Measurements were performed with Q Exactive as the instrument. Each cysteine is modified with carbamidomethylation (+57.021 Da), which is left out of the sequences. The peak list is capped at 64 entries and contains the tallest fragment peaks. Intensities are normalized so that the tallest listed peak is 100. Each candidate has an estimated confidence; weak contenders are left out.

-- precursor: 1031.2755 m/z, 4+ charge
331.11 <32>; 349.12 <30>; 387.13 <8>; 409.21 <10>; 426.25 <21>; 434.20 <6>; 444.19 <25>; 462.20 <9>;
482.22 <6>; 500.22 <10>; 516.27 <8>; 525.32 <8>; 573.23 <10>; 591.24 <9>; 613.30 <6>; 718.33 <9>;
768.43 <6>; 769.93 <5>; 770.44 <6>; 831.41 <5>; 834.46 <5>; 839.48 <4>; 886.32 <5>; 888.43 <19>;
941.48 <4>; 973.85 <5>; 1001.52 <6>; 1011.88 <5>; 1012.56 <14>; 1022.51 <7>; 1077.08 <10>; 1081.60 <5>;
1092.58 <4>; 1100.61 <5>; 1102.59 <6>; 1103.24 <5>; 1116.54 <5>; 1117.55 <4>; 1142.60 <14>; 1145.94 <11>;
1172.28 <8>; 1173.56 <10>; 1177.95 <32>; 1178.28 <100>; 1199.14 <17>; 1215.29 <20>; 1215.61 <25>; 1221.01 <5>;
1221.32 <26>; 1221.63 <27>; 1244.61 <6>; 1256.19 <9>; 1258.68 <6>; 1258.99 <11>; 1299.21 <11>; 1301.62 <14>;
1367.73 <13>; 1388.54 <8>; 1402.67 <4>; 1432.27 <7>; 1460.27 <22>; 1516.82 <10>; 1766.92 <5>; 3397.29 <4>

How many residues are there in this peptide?
It has 38 residues.

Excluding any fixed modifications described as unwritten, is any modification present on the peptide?
No, there is none to report.

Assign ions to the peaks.
b3-H2O 331.11, b3 349.12, internal-PEC 387.13, y4-NH3 409.21, y4 426.25, a4 434.20, b4-H2O 444.19, b4 462.20, internal-PECI 500.22, y5 525.32, b5-H2O 573.23, b5 591.24, internal-PECII 613.30, y8 768.43, y15++ 769.93, y15++ isotope 770.44, y16++ 834.46, y9 839.48, y28+++ 973.85, y20++ 1012.56, y21++ 1077.08, y11 1081.60, y31+++ 1102.59, y22++ 1142.60, y33+++ 1177.95, y33+++ isotope 1178.28, y23++ 1199.14, y25++ 1299.21, y26++ 1367.73, y28++ 1460.27, y29++ 1516.82

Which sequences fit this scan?
SCTIEPECIIGQHSILMEGSLVETRSILEAGSVVPPGR, 99%

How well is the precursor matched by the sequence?
Compared with the calculated m/z (1031.2722), the error amounts to +3.2 ppm.

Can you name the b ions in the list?
b3, b4 and b5.

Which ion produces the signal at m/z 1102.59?
The signal at m/z 1102.59 corresponds to y31+++, namely the last 31 residues (CIIGQHSILMEGSLVETRSILEAGSVVPPGR), charge 3+.